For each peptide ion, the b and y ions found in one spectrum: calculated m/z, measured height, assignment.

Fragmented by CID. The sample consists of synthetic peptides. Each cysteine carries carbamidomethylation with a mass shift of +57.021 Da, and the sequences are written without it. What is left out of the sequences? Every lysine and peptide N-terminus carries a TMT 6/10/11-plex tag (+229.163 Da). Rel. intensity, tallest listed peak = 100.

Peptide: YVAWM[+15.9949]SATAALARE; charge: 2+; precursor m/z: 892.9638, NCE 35
393.234	100	b1
492.302	100	b2
563.339	100	b3
749.418	100	b4
802.442	50	y8
1293.626	100	y12
1392.694	50	y13

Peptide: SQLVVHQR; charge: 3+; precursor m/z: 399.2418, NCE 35
175.119	17	y1
220.622	24	y3^2
270.156	33	y4^2
303.178	32	y2
317.202	3	b1
319.690	11	y5^2
376.232	17	y6^2
440.236	85	y3
445.261	46	b2
447.274	13	b6^2
511.303	21	b7^2
539.305	100	y4
558.345	90	b3
638.373	15	y5
657.413	42	b4
756.482	11	b5

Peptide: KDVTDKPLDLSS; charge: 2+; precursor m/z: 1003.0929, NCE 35
587.428	6	b1
631.330	2	y6
687.932	15	b6^2
702.455	20	b2
736.458	1	b7^2
793.000	9	b8^2
801.523	8	b3
850.513	100	b9^2
902.571	3	b4
907.056	18	b10^2
950.572	15	b11^2
988.588	23	y7
1017.598	61	b5
1103.615	2	y8
1204.662	2	y9
1303.731	9	y10
1374.856	4	b6
1418.758	3	y11

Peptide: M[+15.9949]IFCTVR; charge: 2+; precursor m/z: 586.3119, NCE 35
175.119	50	y1
274.187	16	y2
341.671	4	y5^2
375.235	12	y3
377.206	63	b1
398.213	7	y6^2
490.290	78	b2
535.266	36	y4
637.358	72	b3
682.334	68	y5
795.418	100	y6
797.389	43	b4
898.436	55	b5
997.505	98	b6